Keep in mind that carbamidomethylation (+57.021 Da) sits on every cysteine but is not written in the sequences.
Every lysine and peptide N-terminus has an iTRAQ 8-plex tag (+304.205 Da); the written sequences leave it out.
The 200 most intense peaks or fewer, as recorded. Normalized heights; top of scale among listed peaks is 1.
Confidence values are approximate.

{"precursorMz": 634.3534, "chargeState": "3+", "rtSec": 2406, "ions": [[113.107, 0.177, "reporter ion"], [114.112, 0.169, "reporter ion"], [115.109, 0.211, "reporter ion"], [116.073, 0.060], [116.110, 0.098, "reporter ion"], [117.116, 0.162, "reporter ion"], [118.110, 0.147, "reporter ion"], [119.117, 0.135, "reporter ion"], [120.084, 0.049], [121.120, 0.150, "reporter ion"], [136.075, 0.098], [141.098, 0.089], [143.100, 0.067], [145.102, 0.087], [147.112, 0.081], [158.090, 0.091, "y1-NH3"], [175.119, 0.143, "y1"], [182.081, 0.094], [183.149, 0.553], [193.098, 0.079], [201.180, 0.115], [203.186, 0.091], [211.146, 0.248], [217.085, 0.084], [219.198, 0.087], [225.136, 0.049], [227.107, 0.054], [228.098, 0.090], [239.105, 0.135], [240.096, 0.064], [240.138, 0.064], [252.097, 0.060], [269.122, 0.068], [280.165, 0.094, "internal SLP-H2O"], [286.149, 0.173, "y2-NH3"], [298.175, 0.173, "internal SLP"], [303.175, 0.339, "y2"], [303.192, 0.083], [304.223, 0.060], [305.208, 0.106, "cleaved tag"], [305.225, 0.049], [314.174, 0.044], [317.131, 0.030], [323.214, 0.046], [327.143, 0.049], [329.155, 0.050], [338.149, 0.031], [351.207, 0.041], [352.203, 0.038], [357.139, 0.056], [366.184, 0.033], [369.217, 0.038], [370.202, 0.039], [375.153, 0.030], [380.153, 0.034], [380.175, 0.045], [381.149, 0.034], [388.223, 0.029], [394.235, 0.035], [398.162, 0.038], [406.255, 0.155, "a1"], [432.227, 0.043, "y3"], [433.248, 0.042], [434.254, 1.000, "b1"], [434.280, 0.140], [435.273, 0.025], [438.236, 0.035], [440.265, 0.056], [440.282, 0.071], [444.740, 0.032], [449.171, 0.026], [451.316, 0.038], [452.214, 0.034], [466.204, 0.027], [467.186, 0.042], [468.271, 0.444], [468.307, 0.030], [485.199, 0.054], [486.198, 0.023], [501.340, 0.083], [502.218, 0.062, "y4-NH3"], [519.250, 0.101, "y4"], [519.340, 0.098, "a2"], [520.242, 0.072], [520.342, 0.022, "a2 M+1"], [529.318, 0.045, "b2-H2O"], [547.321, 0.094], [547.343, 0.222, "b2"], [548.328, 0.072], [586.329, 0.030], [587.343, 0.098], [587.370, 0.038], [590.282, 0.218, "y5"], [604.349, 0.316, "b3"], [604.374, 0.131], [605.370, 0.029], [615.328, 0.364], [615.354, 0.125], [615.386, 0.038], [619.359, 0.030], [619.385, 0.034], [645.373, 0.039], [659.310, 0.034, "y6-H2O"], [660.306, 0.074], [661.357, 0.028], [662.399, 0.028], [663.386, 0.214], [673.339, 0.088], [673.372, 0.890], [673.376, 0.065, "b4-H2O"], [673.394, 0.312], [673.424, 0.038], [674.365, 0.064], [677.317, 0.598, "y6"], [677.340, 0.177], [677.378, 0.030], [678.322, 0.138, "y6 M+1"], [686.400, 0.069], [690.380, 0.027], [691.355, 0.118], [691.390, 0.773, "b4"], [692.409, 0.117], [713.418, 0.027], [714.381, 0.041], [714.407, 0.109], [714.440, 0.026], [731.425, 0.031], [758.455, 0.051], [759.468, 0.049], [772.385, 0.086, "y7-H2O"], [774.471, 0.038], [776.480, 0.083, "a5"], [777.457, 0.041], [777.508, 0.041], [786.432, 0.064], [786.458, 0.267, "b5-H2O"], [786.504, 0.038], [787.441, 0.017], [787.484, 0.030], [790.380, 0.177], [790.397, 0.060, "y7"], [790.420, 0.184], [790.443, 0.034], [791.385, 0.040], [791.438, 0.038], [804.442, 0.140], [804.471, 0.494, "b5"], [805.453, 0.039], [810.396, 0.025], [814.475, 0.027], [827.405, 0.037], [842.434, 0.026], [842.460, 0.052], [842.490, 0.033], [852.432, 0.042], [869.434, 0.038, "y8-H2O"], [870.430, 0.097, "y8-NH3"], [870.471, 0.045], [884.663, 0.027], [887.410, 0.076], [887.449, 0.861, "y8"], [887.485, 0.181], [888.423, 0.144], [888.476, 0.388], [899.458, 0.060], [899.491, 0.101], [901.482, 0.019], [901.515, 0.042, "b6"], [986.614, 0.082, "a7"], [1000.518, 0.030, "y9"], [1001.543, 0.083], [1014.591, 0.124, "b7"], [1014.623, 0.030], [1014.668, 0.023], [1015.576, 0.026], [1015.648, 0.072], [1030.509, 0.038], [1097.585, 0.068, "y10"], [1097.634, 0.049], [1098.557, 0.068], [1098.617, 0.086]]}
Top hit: ELGSLPLPLSASEQR
Confidence in the match: 99%
Other contenders: nothing close
PTMs: only the fixed ones
Elemental formula: C76[13C]7H141N22[15N]O27
Matched intensity: 44%
Cleavages seen: 14 of 14
Source protein: Syntaxin-12 (Stx12, G3V7P1)

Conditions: Source organism: Rattus norvegicus. Sample conditions: strain: Sprague-Dawley; material: whole brain tissue; time: 24 h after surgery; mixed groups: cecal ligation and puncture sepsis and sham surgery. The protein sample was treated with trypsin for digestion. Run on TripleTOF 5600.